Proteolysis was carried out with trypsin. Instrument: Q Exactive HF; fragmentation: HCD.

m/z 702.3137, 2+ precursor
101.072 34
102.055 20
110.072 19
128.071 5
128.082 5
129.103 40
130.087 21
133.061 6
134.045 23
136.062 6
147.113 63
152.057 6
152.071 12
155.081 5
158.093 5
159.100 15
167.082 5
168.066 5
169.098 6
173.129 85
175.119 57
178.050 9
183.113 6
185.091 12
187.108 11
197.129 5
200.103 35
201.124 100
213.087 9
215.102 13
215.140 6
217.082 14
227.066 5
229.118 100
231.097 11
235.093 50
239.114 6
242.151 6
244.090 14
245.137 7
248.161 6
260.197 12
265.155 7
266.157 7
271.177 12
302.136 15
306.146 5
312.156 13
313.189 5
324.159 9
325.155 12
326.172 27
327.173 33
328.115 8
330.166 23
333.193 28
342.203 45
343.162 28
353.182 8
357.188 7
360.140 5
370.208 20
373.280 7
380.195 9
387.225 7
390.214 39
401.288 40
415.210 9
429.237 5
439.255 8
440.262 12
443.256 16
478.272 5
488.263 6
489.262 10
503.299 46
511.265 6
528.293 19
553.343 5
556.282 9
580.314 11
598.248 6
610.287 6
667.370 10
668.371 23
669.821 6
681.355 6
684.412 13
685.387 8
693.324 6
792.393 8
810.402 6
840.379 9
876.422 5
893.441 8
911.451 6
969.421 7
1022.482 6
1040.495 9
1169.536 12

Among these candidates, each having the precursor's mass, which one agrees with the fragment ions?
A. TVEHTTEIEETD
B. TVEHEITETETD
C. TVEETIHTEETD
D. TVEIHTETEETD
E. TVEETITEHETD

It is D, TVEIHTETEETD. Matched b and y ions: 7 for A, 7 for B, 8 for C, 11 for D and 6 for E.

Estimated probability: 0.99
Assignments:
m/z 201.124: b2
m/z 173.129: a2
m/z 235.093: y2
m/z 342.203: internal-VEI
m/z 330.166: b3
m/z 134.045: y1
m/z 102.055: immonium E
m/z 110.072: immonium H
m/z 443.256: b4
m/z 217.082: y2-H2O
m/z 312.156: b3-H2O
m/z 1169.536: b10
m/z 580.314: b5
m/z 1040.495: b9
m/z 380.195: internal-EIH
m/z 893.441: b8-H2O
m/z 792.393: b7-H2O
m/z 681.355: b6
m/z 1022.482: b9-H2O
m/z 183.113: b2-H2O
m/z 810.402: b7
m/z 911.451: b8
m/z 360.140: internal-ETE